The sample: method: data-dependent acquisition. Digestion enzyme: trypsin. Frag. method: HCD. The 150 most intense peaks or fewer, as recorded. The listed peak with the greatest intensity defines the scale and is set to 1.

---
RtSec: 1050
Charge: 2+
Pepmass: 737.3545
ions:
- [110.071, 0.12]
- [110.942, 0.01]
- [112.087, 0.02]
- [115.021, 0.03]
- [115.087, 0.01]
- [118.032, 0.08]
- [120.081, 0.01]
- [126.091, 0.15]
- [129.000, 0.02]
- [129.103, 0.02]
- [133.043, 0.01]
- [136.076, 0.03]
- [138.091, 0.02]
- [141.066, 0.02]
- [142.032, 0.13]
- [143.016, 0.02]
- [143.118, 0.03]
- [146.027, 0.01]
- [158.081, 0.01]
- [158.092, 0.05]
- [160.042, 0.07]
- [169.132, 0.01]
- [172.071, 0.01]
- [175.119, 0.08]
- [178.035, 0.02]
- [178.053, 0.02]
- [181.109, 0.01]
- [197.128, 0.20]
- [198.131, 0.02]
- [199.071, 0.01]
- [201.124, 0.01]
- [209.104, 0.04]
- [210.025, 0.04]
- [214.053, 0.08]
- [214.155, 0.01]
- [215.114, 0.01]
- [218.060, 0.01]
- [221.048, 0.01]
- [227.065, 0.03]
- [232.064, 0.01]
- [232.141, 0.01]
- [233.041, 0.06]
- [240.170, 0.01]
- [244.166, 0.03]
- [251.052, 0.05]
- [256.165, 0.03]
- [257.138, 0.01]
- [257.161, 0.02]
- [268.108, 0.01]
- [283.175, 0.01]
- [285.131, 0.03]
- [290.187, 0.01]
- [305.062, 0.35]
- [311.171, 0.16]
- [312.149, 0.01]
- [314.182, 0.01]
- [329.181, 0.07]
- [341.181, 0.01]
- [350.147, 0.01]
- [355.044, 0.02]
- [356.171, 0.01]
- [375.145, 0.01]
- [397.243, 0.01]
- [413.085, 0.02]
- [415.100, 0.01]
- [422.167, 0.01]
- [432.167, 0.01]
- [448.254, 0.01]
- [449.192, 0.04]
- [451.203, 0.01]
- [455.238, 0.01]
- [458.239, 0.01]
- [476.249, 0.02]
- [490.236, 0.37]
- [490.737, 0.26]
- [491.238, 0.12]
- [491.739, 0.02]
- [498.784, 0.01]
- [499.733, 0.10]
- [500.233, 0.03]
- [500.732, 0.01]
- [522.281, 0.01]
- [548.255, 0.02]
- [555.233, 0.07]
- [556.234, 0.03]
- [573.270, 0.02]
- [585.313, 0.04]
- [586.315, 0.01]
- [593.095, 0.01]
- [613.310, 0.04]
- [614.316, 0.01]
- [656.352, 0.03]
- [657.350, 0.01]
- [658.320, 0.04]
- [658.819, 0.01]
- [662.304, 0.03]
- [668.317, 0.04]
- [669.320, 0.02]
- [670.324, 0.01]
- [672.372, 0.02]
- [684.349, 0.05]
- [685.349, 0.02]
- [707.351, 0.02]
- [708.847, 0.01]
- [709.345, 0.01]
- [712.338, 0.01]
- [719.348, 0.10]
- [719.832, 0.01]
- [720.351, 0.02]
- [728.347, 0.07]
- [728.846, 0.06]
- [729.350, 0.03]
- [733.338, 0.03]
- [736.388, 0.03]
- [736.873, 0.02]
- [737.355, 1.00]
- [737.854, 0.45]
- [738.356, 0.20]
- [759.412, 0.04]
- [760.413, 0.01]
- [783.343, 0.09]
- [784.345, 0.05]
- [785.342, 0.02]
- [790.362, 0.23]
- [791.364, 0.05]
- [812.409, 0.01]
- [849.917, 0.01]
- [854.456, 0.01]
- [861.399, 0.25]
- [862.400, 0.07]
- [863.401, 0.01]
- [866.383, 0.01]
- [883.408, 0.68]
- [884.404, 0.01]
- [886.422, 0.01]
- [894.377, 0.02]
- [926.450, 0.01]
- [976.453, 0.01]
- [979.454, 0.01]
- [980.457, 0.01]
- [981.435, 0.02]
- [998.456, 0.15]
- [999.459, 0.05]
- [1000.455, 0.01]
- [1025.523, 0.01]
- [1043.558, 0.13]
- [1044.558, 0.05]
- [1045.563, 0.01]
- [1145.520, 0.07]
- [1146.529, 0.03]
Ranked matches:
1. GTK(+42.01)FHAGANVGC(+57.02)GR [90%]
Elemental formula: C61H96N22O19S
Theoretical neutral mass: 1472.6943 Da
Bond coverage: 12 of 13
Order taken from the database: G11-C12
Explained peaks: immonium H (110.071), immonium R-NH3 (112.087), immonium F (120.081), immonium K(ac)-NH3 (126.091), immonium C(cam) (133.043), b2-H2O (141.066), immonium K(ac) (143.118), y1-NH3 (158.092), y1 (175.119), y2-NH3 (215.114), y2 (232.141), b3-H2O (311.171), b3 (329.181), internal FHA (356.171), y3-NH3 (375.145), y4-NH3 (432.167), a4 (448.254), y4 (449.192), internal K(+42.01)FH (455.238), b4-H2O (458.239), b4 (476.249), y10^2 (499.733), y10^2+i (500.233), y10^2+2i (500.732), y5 (548.255), y11^2 (573.270), a5 (585.313), a5+i (586.315), b5 (613.310), b5+i (614.316), a6 (656.352), a6+i (657.350), y12^2 (658.320), y12^2+i (658.819), y6 (662.304), b6 (684.349), b6+i (685.349), y13^2 (708.847), y13^2+i (709.345), prec-H2O^2 (728.347), prec-H2O^2+i (728.846), prec-H2O^2+2i (729.350), y7 (733.338), prec^2 (737.355), prec^2+i (737.854), prec^2+2i (738.356), y8 (790.362), y8+i (791.364), b8 (812.409), y9 (861.399), y9+i (862.400), y9+2i (863.401), b9 (926.450), y10-NH3 (981.435), y10 (998.456), y10+i (999.459), y10+2i (1000.455), b10 (1025.523), y11 (1145.520), y11+i (1146.529)